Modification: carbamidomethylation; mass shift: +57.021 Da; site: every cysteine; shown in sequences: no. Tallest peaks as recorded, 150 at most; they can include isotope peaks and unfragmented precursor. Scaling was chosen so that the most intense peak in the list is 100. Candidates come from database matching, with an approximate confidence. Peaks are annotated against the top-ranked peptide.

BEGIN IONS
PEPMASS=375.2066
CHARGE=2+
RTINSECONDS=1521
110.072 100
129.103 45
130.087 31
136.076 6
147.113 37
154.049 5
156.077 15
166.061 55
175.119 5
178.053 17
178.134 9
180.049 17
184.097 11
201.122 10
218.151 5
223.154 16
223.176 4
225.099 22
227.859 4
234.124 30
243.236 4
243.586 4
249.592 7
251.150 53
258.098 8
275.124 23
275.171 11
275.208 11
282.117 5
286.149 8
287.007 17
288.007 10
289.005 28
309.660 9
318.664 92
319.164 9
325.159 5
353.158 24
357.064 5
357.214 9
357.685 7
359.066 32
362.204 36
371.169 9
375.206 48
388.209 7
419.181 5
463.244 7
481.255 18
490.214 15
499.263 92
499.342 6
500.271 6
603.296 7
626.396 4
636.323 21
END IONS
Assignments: immonium H at 110.07 | y6^2 at 318.66 | y5 at 499.26 | b2 at 251.15 | precursor^2 at 375.21 | y1-H2O at 129.10 | y1 at 147.11 | y4 at 362.20 | y1-NH3 at 130.09 | internal HSGA at 353.16 | internal HH at 275.12 | internal HS at 225.10 | y6 at 636.32 | y5-H2O at 481.26 | a2 at 223.15 | y3 at 275.17 | y2-NH3 at 201.12 | y6^2 13C at 319.16 | y6-H2O^2 at 309.66 | b3 at 388.21 | b6 at 603.30 | internal HHSG at 419.18 | internal HSG at 282.12 | y2 at 218.15
Interpretation: IHHSGAK
Match confidence: 99%
Modifications: none
Elemental formula: C32H52N12O9
Intensity explained: 66%
Species: Homo sapiens
Order taken from the database: none

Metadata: Origin (species): Homo sapiens. Recorded for this sample: strain: Huh7.5; material: hepatoma cells; treatment: transfected with eYFP-ATZ; extract: GFP-Trap pull-down of eYFP-ATZ. Proteins were proteolysed with trypsin. Fragment ions were generated by HCD.